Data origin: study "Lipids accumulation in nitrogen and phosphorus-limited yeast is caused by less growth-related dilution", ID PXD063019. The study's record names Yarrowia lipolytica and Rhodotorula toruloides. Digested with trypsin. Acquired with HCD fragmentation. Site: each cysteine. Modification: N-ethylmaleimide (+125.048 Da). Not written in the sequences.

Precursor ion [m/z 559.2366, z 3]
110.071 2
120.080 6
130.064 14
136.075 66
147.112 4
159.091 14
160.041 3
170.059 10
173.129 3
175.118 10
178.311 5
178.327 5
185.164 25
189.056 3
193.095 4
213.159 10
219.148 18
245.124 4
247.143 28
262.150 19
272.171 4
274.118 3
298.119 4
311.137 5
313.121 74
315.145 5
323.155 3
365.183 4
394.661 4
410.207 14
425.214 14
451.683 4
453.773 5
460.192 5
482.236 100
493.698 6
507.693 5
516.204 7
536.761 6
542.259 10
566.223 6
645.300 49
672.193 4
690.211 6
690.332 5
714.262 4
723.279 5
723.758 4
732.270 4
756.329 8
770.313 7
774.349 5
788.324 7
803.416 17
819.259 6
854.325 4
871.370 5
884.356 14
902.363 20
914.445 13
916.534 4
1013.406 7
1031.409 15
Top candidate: LVSWYDNEYGYSR plus an aluminium ion in place of three protons (+23.958 Da), site not determined
Assignment confidence: probable, 90%
Measured neutral mass: 1674.688 Da
Interpreted peaks: 482.236 (y4+) | 136.075 (imm. Y) | 645.300 (y5+) | 185.164 (a2+) | 902.363 (b7+) | 262.150 (y2+) | 1031.409 (b8+) | 425.214 (y3+) | 884.356 (b7-H2O+) | 159.091 (imm. W) | 213.159 (b2+) | 175.118 (y1+) | 756.329 (y6-H2O+) | 1013.406 (b8-H2O+) | 788.324 (b6+) | 770.313 (b6-H2O+) | 723.279 (y11-H2O++) | 774.349 (y6+) | 871.370 (y7-NH3+) | 732.270 (y11++) | 245.124 (y2-NH3+) | 723.758 (y11-NH3++) | 323.155 (y5++) | 274.118 (internal SW)